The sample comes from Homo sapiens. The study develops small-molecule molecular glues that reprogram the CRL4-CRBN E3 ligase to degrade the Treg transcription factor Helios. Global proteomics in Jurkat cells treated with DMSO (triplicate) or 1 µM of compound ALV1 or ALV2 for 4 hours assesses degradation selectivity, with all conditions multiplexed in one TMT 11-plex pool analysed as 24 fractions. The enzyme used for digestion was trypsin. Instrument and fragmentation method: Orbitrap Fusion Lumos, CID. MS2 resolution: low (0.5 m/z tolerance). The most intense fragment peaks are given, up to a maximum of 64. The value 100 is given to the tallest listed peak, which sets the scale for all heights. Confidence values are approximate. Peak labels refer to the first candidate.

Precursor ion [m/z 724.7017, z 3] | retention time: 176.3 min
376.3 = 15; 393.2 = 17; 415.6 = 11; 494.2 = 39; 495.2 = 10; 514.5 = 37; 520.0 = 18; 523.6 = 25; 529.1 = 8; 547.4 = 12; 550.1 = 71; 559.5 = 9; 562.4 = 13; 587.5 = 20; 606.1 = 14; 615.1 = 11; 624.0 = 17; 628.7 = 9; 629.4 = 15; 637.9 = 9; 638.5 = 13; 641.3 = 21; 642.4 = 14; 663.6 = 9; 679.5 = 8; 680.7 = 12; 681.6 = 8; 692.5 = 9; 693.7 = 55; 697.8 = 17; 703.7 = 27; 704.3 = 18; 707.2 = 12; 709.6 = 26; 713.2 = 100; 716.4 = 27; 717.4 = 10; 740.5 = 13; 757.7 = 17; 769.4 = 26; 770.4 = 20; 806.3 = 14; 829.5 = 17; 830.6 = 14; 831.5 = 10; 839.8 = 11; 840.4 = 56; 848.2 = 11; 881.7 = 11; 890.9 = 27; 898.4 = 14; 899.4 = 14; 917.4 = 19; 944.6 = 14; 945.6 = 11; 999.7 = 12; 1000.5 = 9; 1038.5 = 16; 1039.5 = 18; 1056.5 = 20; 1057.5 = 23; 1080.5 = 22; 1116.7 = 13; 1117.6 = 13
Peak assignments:
ion	m/z
y3	393.2
y4	494.2
y5	641.3
y6	769.4
y7	898.4
y9	1056.5
b4	716.4
b5	829.5
b6	944.6
b8	1116.7
b9++	587.5
b10++	637.9
b13++	840.4
b16++	999.7
b8-H2O++	550.1
b11-H2O++	693.7
y4 isotope	495.2
b4 isotope	717.4
What it could be:
1) [TMT6plex]-MLEILDTAGTEQFTAM[Oxidation]R | 0.99
Modifications: a TMT 6/10/11-plex tag on the N-terminus and oxidation on M16; Formula: C90[13C]4H155N22[15N]O31S2; Calculated monoisotopic mass: 2171.0805 Da; Precursor mass error: +1.3 ppm; Share of listed intensity explained: 37%; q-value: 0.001; Precursor neutral mass: 2171.083 Da